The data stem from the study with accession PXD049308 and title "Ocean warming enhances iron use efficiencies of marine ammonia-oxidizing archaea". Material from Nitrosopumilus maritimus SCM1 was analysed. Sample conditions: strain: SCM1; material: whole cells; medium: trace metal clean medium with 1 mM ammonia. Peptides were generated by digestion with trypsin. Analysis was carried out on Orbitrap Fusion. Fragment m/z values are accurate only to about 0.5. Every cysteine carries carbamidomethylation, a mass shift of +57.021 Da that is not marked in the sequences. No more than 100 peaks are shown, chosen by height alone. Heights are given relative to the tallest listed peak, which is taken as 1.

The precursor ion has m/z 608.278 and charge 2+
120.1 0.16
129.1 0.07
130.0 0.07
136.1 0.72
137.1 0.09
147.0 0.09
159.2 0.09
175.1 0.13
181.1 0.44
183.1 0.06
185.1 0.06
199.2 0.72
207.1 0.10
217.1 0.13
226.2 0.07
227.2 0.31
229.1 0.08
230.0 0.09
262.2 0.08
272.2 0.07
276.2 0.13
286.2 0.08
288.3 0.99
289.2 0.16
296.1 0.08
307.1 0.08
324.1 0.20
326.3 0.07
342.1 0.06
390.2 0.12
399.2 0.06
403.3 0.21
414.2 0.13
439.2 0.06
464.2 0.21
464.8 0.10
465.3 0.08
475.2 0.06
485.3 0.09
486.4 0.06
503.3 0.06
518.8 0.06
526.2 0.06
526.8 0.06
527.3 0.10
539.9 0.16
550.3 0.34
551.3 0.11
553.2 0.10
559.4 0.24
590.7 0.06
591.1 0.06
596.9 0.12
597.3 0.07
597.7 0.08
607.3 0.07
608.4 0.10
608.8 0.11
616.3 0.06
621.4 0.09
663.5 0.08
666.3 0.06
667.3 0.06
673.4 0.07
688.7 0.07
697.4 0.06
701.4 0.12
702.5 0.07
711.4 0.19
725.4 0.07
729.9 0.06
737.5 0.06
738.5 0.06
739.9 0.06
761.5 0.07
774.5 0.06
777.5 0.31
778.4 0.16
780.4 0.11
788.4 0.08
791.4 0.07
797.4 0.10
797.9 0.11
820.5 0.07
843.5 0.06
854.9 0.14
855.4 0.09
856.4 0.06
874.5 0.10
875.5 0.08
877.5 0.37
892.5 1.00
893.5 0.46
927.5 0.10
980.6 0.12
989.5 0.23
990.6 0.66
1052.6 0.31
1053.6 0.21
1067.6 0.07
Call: YCDNIFDLR 0.99
Molecular formula: C53H78N14O17S
Calculated monoisotopic mass: 1214.5390 Da
Share of listed intensity explained: 34%
Bond coverage: 8 of 8
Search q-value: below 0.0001
Protein's organism: Nitrosopumilus maritimus
Neutral mass: 1214.541 Da
Annotated peaks: 175.1 [y1], 288.3 [y2], 403.3 [y3], 550.3 [y4], 663.5 [y5], 777.5 [y6], 892.5 [y7], 1052.6 [y8], 526.8 [y8^2], 324.1 [b2], 439.2 [b3], 553.2 [b4], 666.3 [b5], 874.5 [y7-H2O], 296.1 [a2], 120.1 [F immonium], 551.3 [y4 isotope], 778.4 [y6 isotope], 893.5 [y7 isotope], 1053.6 [y8 isotope]